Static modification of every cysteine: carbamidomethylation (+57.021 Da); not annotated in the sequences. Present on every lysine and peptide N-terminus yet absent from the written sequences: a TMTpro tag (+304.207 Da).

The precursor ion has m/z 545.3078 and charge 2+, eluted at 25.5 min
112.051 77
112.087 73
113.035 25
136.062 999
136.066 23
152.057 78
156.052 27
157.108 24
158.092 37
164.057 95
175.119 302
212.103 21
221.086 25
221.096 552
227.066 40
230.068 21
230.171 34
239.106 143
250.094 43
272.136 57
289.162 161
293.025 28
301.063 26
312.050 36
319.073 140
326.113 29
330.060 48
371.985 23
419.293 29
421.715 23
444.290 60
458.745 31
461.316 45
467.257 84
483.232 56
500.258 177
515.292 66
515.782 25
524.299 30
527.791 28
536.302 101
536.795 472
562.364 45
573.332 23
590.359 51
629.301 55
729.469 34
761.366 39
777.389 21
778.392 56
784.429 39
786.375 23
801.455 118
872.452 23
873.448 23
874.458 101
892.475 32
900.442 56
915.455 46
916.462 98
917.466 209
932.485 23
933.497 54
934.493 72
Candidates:
#1 REPGGNR 0.85
PTMs: only the fixed ones
Mass error: -0.1 ppm
Backbone bonds with an ion: 4 of 6
Protein match: Fatty acid synthase (FASN, P49327)
Residues: 1462-1468
Species: Homo sapiens
Residues whose order the peaks leave open: P3-G5
Labelled peaks:
mz,ion
112.087,imm R-17
157.108,y1-18
158.092,y1-17
175.119,y1
212.103,PGG internal
272.136,y2-17
289.162,y2
461.316,b1
483.232,y5-17
500.258,y5
536.302,precursor-18^2+
536.795,precursor-17^2+
562.364,a2
573.332,b2-17
590.359,b2
629.301,y6
784.429,b5-17
801.455,b5

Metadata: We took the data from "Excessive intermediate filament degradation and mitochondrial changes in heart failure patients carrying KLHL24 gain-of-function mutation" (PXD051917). The sample comes from Homo sapiens. The protease here was trypsin. The instrument in this experiment was Orbitrap Exploris 480; ions were fragmented by HCD.